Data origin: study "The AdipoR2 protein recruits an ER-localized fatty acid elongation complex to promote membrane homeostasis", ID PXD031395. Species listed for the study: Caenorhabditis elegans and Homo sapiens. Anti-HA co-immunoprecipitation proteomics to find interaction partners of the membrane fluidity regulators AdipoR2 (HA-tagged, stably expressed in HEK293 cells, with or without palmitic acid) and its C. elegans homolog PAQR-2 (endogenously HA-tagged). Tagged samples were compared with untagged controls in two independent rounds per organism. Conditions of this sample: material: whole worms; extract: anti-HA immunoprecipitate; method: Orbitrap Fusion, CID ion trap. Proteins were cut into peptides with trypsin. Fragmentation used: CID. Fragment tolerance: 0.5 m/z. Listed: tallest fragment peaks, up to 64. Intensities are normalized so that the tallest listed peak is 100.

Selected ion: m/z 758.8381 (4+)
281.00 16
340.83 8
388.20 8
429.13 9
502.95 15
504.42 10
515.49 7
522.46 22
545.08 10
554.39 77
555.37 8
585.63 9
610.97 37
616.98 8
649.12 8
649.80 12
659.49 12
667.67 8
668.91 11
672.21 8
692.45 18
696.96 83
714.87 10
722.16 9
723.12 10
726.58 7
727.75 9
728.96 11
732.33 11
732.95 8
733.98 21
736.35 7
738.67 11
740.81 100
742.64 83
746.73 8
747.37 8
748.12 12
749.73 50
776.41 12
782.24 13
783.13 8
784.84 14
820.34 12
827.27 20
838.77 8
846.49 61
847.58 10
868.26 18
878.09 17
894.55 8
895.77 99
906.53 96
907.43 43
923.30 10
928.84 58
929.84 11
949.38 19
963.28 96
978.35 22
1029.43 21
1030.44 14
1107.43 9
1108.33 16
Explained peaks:
895.77,y(25)(3+)
963.28,b(18)(2+)
906.53,b(17)(2+)
696.96,y(13)(2+)
554.39,y(10)(2+)
846.49,y(24)(3+)
928.84,y(26)(3+)
749.73,b(13)(2+)
610.97,y(11)(2+)
978.35,y(27)(3+)
868.26,y(17)(2+)
784.84,b(14)(2+)
776.41,y(7)
820.34,b(15)(2+)
732.33,y(14)(2+)
923.30,y(8)
1107.43,y(10)
388.20,y(3)
672.21,y(6)-NH3
Likeliest peptide: VC[Methylthio]VFGDQHHLDEAAAGDIPSM[Oxidation]SADDLKK at M+1 (possible); or VC[Methylthio]VFGDQ[Deamidated]HHLDEAAAGDIPSM[Oxidation]SADDLKK (unlikely)
The extra dalton could be deamidation or an isotope peak.